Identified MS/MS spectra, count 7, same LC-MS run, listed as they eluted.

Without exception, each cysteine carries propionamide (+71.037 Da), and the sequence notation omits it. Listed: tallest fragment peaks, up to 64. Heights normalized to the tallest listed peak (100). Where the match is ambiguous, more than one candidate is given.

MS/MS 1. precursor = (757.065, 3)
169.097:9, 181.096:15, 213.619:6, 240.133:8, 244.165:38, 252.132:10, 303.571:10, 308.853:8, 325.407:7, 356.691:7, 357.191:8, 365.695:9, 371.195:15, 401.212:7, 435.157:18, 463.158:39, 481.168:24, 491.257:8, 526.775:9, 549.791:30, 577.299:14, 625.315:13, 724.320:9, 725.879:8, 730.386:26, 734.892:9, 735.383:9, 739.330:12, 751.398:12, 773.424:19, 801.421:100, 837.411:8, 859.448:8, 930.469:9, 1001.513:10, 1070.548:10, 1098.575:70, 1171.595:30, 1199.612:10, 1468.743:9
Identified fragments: 244.165 (y2 +PK), 859.448 (y8), 1001.513 (y10 +AA), 1098.575 (y11 +P), 549.791 (y11(2+)), 1199.612 (y12 +T), 1468.743 (y15 +PTA), 734.892 (y15(2+)), 730.386 (b8), 365.695 (b8(2+)), 801.421 (b9 +A), 401.212 (b9(2+)), 1070.548 (b12 +PTA), 1171.595 (b13 +T), 357.191 (y7-18(2+)), 725.879 (y15-18(2+)), 356.691 (b8-18(2+)), 491.257 (b11-18(2+)), 526.775 (b12-18(2+)), 577.299 (b13-18(2+)), 773.424 (a9), 751.398 (p-17(3+)), 169.097 (internal-AP), 240.133 (internal-AAP)
ID: RTAATGTAAPTATPAAQESGTIPK
Estimated probability: 90%
Organism: Bos taurus

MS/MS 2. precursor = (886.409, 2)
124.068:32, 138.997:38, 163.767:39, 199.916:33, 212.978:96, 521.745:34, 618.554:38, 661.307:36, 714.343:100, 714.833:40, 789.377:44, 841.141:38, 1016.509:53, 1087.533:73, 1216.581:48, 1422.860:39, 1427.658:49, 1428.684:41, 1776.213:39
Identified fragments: 661.307 (y5), 789.377 (y6 +Q), 1016.509 (y8 +NL), 1087.533 (y9 +A), 1216.581 (y10 +E), 1427.658 (y12 +PN), 714.343 (y12(2+))
ID: ENTPNEANLQEEEVR
Estimated probability: 90%
Organism: Bos taurus

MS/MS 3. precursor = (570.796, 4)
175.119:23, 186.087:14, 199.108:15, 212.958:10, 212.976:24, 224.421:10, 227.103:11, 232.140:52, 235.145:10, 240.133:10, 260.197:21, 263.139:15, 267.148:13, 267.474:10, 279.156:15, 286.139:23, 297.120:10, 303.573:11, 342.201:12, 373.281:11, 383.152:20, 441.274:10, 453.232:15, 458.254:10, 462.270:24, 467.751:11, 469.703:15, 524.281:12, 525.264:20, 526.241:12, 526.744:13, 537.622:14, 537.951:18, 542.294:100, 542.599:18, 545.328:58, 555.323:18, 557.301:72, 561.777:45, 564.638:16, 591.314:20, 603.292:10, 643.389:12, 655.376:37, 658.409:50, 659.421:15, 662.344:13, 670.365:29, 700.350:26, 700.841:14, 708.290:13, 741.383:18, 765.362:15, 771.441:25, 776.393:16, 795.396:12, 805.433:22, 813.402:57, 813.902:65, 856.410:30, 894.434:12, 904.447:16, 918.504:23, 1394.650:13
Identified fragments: 175.119 (y1 +R), 232.140 (y2 +G), 557.301 (y5 +PLD), 279.156 (y5(2+)), 771.441 (y7 +TL), 918.504 (y8 +F), 700.350 (y12(2+)), 813.402 (y14(2+) +PE), 542.599 (y14(3+)), 542.294 (b5), 655.376 (b6 +I), 199.108 (b4-17(2+)), 524.281 (b5-18), 525.264 (b5-17), 263.139 (b5-17(2+)), 286.139 (internal-PTS), 708.290 (internal-PESEQH), 813.902 (y14(2+) isotope)
ID: KPTSQIPESEQHFTLPLDGR
Estimated probability: 90%
Organism: Bos taurus
Probable second peptide in the scan: KAYVEANQM[Oxidation]LGDLIK [z=3] - 260.197 (y2), 373.281 (y3), 462.270 (b4), 545.328 (y5), 591.314 (b5), 658.409 (y6), 776.393 (b7), 904.447 (b8)

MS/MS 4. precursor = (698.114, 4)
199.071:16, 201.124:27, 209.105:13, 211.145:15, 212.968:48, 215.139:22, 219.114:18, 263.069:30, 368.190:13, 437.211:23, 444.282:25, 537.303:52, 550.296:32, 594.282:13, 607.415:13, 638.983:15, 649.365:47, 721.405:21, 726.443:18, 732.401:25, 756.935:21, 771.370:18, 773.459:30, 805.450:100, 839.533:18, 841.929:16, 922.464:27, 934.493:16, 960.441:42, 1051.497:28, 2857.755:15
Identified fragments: 444.282 (y4), 726.443 (y7 +GPK), 839.533 (y8 +L), 721.405 (y13(2+)), 756.935 (y14(2+) +A), 805.450 (y15(2+) +P), 537.303 (y15(3+)), 934.493 (y17(2+) +EE), 209.105 (b2 +AH), 437.211 (b4 +VE), 219.114 (b4(2+)), 550.296 (b5 +I), 649.365 (b6 +V), 922.464 (b9 +TDG), 1051.497 (b10 +E), 732.401 (b7-18), 201.124 (internal-VT), 263.069 (internal-DM[Oxidation])
ID: AHVEIVTDGEEPADM[Oxidation]IQVLGPKPSLK
Estimated probability: 90%
Organism: Bos taurus

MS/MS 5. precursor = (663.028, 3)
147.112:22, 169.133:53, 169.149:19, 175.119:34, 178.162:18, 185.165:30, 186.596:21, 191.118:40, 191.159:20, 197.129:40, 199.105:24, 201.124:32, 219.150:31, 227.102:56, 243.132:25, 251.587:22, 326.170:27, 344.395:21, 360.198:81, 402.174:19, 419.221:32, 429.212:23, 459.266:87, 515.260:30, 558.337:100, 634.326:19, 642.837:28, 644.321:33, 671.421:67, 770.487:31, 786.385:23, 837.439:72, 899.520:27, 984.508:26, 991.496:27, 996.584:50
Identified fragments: 175.119 (y1 +R), 360.198 (y4 +GAG), 459.266 (y5 +V), 558.337 (y6 +V), 671.421 (y7 +L), 770.487 (y8 +V), 899.520 (y9 +E), 996.584 (y10 +P), 991.496 (b8), 219.150 (a2), 227.102 (internal-PE), 243.132 (internal-LE), 326.170 (internal-PEV)
ID: FVSCLLEQPEVLVVGAGR
Estimated probability: 90%
Organism: Bos taurus

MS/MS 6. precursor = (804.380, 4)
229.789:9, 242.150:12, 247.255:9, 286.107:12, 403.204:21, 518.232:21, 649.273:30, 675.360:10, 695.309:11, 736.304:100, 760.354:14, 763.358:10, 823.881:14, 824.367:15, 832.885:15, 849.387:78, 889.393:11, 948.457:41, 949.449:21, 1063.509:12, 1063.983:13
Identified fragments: 403.204 (y3 +NNR), 518.232 (y4 +D), 649.273 (y5 +M), 736.304 (y6 +S), 849.387 (y7 +L), 948.457 (y8 +V), 242.150 (b2 +QL), 832.885 (b13(2+)), 823.881 (b13-18(2+)), 824.367 (b13-17(2+))
ID: QLYEEEIREMQSQISDTSVVLSMDNNR
Estimated probability: 90%
Organism: Bos taurus

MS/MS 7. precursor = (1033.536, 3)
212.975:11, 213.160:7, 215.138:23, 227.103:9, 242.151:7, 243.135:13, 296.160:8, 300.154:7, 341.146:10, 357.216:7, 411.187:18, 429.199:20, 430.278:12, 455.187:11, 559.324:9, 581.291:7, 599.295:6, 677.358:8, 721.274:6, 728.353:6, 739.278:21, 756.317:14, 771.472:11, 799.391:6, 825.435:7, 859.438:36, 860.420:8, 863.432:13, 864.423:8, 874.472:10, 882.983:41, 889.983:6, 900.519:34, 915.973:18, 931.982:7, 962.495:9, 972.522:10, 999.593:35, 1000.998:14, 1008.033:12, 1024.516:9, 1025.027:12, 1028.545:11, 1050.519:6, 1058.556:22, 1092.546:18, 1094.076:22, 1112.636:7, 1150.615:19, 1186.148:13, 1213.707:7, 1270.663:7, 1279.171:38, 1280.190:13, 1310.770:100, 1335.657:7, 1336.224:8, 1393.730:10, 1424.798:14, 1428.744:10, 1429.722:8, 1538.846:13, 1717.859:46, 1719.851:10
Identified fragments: 1050.519 (y8), 1717.859 (y13), 859.438 (y13(2+)), 915.973 (y14(2+) +I), 972.522 (y15(2+) +I), 1008.033 (y16(2+) +A), 1058.556 (y17(2+) +T), 1094.076 (y18(2+) +A), 1150.615 (y19(2+) +L), 1186.148 (y20(2+) +A), 1279.171 (y22(2+) +GE), 1428.744 (y25(2+) +ADL), 243.135 (b2 +EI), 429.199 (b4 +AD), 599.295 (b6 +LG), 728.353 (b7 +E), 799.391 (b8 +A), 357.216 (y3-17), 1270.663 (y22-17(2+)), 296.160 (b3-18), 411.187 (b4-18), 581.291 (b6-18), 215.138 (a2), 300.154 (internal-IAD)
ID: EIADLGEALATAIIPQWQKDEFRENLK
Estimated probability: 90%

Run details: Organism: Bos taurus. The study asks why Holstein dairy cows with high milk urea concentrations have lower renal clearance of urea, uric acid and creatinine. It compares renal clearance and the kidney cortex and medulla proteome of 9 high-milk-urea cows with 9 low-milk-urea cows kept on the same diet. The sample: strain: German Holstein; material: kidney cortex and medulla; medium: total mixed ration, 15% crude protein. For digestion, trypsin was used. Mass spectrometer: Q Exactive HF.